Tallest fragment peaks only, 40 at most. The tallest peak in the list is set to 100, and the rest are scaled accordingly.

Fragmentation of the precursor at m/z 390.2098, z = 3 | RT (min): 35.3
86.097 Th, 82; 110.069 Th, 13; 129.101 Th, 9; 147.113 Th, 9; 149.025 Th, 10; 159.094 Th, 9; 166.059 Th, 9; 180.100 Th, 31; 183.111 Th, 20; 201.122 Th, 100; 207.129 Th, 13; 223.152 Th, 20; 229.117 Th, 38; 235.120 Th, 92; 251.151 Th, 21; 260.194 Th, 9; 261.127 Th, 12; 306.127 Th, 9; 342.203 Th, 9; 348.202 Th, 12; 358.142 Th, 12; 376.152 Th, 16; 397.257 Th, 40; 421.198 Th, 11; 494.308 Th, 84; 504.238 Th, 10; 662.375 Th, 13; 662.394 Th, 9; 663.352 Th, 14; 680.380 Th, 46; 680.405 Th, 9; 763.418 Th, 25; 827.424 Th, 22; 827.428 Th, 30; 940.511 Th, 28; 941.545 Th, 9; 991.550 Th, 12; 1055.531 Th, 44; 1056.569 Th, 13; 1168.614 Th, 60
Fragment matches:
mz,ion
147.113,y1 +K
260.194,y2 +L
397.257,y3 +H
494.308,y4 +P
680.380,y5 +W
827.424,y6 +M[+15.9949]
940.511,y7 +L
1055.531,y8 +D
229.117,b2 +LD
342.203,b3 +L
129.101,y1-H2O
663.352,y5-NH3
201.122,a2
1168.614,precursor
235.120,PH internal
251.151,HL internal
261.127,LM[+15.9949] internal
348.202,PHL internal
376.152,DLM[+15.9949] internal
421.198,WPH internal
86.097,imm L/I
110.069,imm H
159.094,imm W
Suggested sequence: LDLM[+15.9949]WPHLK
How sure: almost certain
Calculated monoisotopic mass: 1167.6111 Da | Mass error: -3.0 ppm | Intensity explained: 75% | Bonds covered: 8 of 8 | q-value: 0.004 | Order taken from the database: none

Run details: This one is from Schistosoma haematobium. First in-depth proteomic characterisation of Schistosoma haematobium extracts that interact with the host: adult excretory/secretory products, adult tegument, egg excretory/secretory products and soluble egg antigens. Adult ES, tegument and egg ES were fractionated by OFFGEL electrophoresis into 24 fractions per replicate, while soluble egg antigen samples were digested in solution; numbers of replicates differ between extracts. Sample details: run type: fraction series; strain: Egyptian strain; extract: OFFGEL fraction, trypsin digest; fraction: 16. The digestion used trypsin. Note that the instrument was TripleTOF 5600.